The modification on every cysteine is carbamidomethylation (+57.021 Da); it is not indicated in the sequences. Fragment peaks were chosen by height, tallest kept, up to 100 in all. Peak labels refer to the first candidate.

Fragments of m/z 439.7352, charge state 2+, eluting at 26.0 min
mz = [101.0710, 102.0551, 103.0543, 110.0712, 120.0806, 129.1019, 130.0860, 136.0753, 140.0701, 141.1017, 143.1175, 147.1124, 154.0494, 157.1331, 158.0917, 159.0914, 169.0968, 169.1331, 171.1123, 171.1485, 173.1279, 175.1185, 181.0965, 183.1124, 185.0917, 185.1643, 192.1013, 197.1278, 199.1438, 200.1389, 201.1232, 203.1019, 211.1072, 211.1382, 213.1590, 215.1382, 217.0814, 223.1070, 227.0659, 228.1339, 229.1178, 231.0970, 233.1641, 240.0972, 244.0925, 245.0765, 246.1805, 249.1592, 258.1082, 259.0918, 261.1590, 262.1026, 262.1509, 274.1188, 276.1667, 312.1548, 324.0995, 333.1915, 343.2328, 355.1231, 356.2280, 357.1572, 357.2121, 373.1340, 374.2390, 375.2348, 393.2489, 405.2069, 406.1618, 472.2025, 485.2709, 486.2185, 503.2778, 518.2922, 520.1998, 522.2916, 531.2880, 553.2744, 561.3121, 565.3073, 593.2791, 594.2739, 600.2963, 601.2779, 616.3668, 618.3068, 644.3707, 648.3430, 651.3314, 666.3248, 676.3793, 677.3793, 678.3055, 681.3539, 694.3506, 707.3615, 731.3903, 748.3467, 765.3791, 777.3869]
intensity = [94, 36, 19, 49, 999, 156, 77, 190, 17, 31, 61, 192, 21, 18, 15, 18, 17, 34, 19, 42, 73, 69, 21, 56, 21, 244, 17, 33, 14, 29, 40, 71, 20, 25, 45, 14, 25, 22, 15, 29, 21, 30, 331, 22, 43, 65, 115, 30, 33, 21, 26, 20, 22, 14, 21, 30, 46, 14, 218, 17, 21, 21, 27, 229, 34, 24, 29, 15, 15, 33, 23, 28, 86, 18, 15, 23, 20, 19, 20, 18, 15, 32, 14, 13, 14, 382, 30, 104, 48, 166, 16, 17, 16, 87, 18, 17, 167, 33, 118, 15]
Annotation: 147.1124 y1 +K, 246.1805 y2 +V, 374.2390 y3 +Q, 503.2778 y4 +E, 618.3068 y5 +D, 765.3791 y6 +F, 261.1590 b2 +LF, 129.1019 y1-H2O, 130.0860 y1-NH3, 356.2280 y3-H2O, 357.2121 y3-NH3, 485.2709 y4-H2O, 600.2963 y5-H2O, 601.2779 y5-NH3, 748.3467 y6-NH3, 233.1641 a2, 200.1389 int(QV-CO), 217.0814 int(DE-CO), 227.0659 int(DE-H2O), 228.1339 int(QV), 240.0972 int(EQ-H2O), 245.0765 int(DE), 258.1082 int(EQ), 355.1231 int(DEQ-H2O), 373.1340 int(DEQ), 472.2025 int(DEQV), 520.1998 int(FDEQ), 101.0710 imm(Q), 102.0551 imm(E), 120.0806 imm(F)
Suggested sequence: LFDEQVK, highly likely; FLDEQVK, less likely
Modifications: none
Elemental formula: C40H63N9O13
Precursor mass error: +1.5 ppm
Share of listed intensity explained: 53%
Backbone bonds with an ion: 6 of 6

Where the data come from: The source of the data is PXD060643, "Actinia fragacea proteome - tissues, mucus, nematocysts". This one is from Actinia fragacea. Protease for the digest: trypsin. Run on Q Exactive HF.